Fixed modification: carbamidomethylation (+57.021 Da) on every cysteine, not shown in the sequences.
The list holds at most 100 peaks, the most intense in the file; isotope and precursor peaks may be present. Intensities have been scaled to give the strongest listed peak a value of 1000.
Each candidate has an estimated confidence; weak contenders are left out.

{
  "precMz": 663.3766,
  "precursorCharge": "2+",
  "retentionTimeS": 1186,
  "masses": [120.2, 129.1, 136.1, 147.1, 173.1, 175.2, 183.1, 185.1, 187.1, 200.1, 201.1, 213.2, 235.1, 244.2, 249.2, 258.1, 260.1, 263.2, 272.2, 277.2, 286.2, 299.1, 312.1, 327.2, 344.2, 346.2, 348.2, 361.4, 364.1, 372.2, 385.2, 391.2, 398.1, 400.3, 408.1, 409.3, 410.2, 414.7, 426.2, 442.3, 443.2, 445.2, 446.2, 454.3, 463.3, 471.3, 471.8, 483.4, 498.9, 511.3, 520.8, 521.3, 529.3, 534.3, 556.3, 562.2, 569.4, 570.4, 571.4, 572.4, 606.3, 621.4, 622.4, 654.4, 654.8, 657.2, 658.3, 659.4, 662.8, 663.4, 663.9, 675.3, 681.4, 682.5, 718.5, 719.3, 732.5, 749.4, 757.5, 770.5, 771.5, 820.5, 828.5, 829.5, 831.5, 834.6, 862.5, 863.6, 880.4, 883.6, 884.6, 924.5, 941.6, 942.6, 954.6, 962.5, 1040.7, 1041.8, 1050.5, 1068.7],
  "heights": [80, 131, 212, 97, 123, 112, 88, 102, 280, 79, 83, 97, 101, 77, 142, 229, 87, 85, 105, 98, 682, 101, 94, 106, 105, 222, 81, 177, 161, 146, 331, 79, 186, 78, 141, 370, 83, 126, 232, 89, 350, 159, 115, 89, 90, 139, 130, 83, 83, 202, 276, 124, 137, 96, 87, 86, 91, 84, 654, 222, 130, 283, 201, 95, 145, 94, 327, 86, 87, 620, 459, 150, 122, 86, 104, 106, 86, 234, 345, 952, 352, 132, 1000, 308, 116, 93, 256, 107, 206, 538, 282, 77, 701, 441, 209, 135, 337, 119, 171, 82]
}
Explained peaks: 129.1: b2, 147.1: y1, 258.1: b3, 260.1: y2, 344.2: a4 or y3-NH3, 361.4: y3, 372.2: b4, 426.2: b5-NH3, 442.3: y8++, 443.2: b5, 556.3: b6, 571.4: y5, 572.4: y5 13C, 654.4: prec-H2O++, 770.5: y7, 771.5: y7 13C, 883.6: y8, 884.6: y8 13C, 954.6: y9, 1068.7: y10
Top hit: AGENAIAQPITIK
Certainty: almost certain, 99%
Lower-ranked matches: none close
Mods: none
Matched intensity: 26%
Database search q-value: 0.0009
Protein's organism: Nitrosopumilus maritimus
Precursor neutral mass: 1324.739 Da

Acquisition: This sample is of Nitrosopumilus maritimus SCM1 origin. Recorded for this sample: strain: SCM1; material: whole cells; medium: trace metal clean medium with 1 mM ammonia. Proteolysis was carried out with trypsin. Instrument = Orbitrap Fusion. The fragment scans are low resolution (about ±0.5 m/z).